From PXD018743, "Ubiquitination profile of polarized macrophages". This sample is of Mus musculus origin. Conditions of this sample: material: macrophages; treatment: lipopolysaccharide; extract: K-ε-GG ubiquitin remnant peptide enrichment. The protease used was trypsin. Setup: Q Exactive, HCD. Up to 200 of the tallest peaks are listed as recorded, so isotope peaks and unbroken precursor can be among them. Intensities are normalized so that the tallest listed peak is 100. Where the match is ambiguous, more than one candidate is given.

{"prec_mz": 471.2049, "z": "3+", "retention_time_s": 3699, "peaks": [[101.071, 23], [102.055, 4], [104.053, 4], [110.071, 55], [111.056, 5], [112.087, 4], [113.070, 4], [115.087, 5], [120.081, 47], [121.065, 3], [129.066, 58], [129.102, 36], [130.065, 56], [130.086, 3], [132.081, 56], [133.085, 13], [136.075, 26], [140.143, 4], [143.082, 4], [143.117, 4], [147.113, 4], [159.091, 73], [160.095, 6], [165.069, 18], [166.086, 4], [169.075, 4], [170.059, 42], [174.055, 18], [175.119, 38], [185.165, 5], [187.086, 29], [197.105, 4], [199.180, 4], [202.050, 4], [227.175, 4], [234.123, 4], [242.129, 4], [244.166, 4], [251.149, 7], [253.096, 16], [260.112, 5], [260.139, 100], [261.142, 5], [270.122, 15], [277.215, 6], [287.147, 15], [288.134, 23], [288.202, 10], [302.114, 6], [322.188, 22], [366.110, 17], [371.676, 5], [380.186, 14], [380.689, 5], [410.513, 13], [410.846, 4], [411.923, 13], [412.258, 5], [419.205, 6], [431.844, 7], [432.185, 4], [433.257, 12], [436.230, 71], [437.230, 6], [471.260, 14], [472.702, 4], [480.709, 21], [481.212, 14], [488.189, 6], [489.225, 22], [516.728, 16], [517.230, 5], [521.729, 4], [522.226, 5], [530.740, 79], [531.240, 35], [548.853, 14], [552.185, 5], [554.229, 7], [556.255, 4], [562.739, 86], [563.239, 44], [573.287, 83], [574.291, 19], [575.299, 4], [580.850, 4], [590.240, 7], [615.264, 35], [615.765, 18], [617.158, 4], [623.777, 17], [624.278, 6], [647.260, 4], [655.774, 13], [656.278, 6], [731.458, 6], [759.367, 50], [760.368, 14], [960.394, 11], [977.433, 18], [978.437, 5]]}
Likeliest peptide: TWM(ox)W(diox)WHNFR - 90%
Modifications: oxidation on M3 and dioxidation on W4 | Monoisotopic mass: 1410.5928 Da | Intensity explained: 60% | Bond coverage: 8 of 8 | Source protein: Protein arginine N-methyltransferase 5 (Prmt5, Q8CIG8) | Residues: 185-193 | Species: Mus musculus | Order taken from the database: none
What each peak is: a2 (260.139) | y7^2+ (562.739) | y4 (573.287) | y7-CH4SO^2+ (530.740) | immonium W (159.091) | y3 (436.230) | immonium H (110.071) | y5 (759.367) | immonium F (120.081) | y7^2+ M+1 (563.239) | y1 (175.119) | y7-CH4SO^2+ M+1 (531.240) | b2 (288.134) | y6^2+ (489.225) | y2 (322.188) | y6-NH3^2+ (480.709) | y4 M+1 (574.291) | y6 (977.433) | internal M(ox)W(diox) (366.110) | y8-CH4SO^2+ (623.777) | b2-H2O (270.122) | y4^2+ (287.147) | y6-NH3^2+ M+1 (481.212) | y5^2+ (380.186) | y5 M+1 (760.368) | y8^2+ (655.774) | y7-NH3^2+ (554.229) | y8^2+ M+1 (656.278) | y3-NH3 (419.205) | y3 M+1 (437.230) | y8-CH4SO^2+ M+1 (624.278) | immonium W M+1 (160.095) | a2 M+1 (261.142) | y6 M+1 (978.437) | y5^2+ M+1 (380.689) | y5-NH3^2+ (371.676) | y8-NH3^2+ (647.260) | immonium M (104.053) | y4-NH3 (556.255) | y4 M+2 (575.299) | immonium R-NH3 (112.087)